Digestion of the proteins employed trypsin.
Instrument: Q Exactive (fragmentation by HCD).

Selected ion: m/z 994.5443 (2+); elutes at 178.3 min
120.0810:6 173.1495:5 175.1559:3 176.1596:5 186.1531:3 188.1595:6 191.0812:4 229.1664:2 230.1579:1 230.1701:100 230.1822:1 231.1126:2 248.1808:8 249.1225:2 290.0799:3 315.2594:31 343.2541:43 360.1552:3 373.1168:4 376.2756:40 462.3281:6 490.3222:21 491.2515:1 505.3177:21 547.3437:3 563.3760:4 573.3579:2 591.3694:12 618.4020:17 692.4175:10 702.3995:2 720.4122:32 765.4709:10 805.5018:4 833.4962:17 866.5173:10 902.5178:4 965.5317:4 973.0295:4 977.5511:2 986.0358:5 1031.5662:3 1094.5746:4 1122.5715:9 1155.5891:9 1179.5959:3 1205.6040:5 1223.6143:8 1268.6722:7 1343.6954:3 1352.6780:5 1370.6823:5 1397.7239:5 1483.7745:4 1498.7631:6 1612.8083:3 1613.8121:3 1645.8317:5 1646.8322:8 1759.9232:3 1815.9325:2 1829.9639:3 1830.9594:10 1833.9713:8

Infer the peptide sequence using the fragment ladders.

The precursor ion (m/z 994.5443, charge 2+) has a neutral mass of 1987.074 Da.

y series from the C-terminal end, starting value H2O + H+ (19.018):
y1 376.2756: +357.2578 = K(+229.16)
y2 505.3177: +129.0421 = E
y3 618.4020: +113.0843 = L/I
y4 765.4709: +147.0689 = F
y5 866.5173: +101.0464 = T
y7 1155.5891: +289.0718 = maybe C(+57.02) + E; order not shown
y8 1268.6722: +113.0831 = L/I
y9 1397.7239: +129.0517 = E
y10 1498.7631: +101.0392 = T
y11 1645.8317: +147.0686 = F
What remains between the final y ion and the whole peptide (MH+)? 342.25 = L/I with the terminal +229.16

b ions, from the N-terminus, starting at a proton (1.007):
b1 343.2541: +342.2468 = L/I with the terminal +229.16
b2 490.3222: +147.0681 = F
b3 591.3694: +101.0472 = T
b4 720.4122: +129.0428 = E
b5 833.4962: +113.0840 = L/I
b7 1122.5715: +289.0753 = maybe C(+57.02) + E; order not shown
b8 1223.6143: +101.0428 = T
b9 1370.6823: +147.0680 = F
b10 1483.7745: +113.0922 = L/I
b11 1612.8083: +129.0338 = E
MH+ minus water minus the last b ion: 357.26 = K(+229.16)

Reading, N- to C-terminus: (+229.16)-LFTEL<gap 289.0753>TFLEK(+229.16) (unresolved stretches are given as masses). L stands for leucine or isoleucine, which have the same mass.

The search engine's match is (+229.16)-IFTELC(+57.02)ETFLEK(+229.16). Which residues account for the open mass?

Gap 289.0753 -> C(+57.02)E (289.073)
Total: 1987.074 Da calculated, 1987.074 Da from the precursor.

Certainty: 99%
Fragment assignments: immonium F (120.08), cleaved tag (230.17), int FT-H2O (231.11), int FT (249.12), int C(+57.02)E (290.08), a1 (315.26), b1 (343.25), y1 (376.28), a2 (462.33), b2 (490.32), int FTEL (491.25), y2 (505.32), a3 (563.38), b3-H2O (573.36), b3 (591.37), y3 (618.40), a4 (692.42), b4-H2O (702.40), b4 (720.41), y4 (765.47), a5 (805.50), b5 (833.50), y5 (866.52), y6-H2O (977.55), precursor-NH3²⁺ (986.04), a7 (1094.57), b7 (1122.57), y7 (1155.59), b8-H2O (1205.60), b8 (1223.61), y8 (1268.67), b9-H2O (1352.68), b9 (1370.68), y9 (1397.72), b10 (1483.77), y10 (1498.76), b11 (1612.81), b11 isotope (1613.81), y11 (1645.83), y11 isotope (1646.83)